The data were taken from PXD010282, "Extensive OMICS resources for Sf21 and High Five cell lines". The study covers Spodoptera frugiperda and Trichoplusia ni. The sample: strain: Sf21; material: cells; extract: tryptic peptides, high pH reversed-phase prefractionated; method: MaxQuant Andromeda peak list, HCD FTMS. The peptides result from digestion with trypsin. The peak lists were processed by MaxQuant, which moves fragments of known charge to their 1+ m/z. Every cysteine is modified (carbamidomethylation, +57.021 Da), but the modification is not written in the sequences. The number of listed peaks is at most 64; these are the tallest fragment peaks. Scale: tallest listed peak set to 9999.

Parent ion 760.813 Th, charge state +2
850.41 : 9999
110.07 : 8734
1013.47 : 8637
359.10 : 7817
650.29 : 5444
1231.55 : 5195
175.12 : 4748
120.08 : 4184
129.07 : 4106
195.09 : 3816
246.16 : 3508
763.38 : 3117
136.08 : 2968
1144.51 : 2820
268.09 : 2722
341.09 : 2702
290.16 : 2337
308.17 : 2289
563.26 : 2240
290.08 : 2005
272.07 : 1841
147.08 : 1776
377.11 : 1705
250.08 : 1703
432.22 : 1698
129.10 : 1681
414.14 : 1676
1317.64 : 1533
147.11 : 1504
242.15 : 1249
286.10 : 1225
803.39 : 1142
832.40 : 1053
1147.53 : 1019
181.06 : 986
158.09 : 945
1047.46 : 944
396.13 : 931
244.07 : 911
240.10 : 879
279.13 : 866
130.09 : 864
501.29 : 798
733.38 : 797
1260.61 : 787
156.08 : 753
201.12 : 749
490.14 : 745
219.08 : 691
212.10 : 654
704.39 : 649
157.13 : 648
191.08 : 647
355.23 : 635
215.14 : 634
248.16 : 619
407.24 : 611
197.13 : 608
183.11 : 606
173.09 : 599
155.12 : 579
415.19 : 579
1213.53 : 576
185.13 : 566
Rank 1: ECSMYSLSMGEAR
Conf.: 0.99
Mods: only the fixed ones
Chemical formula: C60H97N17O23S3
Monoisotopic mass: 1519.6105 Da
Matched intensity: 53%
Bonds covered: 10 of 12
Order not shown by the fragments: E1-C2, G10-E11
Labelled peaks: 136.08 -> imm. Y; 158.09 -> y1-NH3; 175.12 -> y1; 183.11 -> int. SL-H2O; 191.08 -> int. SM-CO; 201.12 -> int. SL; 219.08 -> int. SM; 246.16 -> y2; 272.07 -> b2-H2O; 290.08 -> b2; 359.10 -> b3-H2O; 377.11 -> b3; 415.19 -> y4-NH3; 432.22 -> y4; 490.14 -> b4-H2O; 563.26 -> y5; 650.29 -> y6; 763.38 -> y7; 832.40 -> y8-H2O; 850.41 -> y8; 1013.47 -> y9; 1144.51 -> y10; 1213.53 -> y11-H2O; 1231.55 -> y11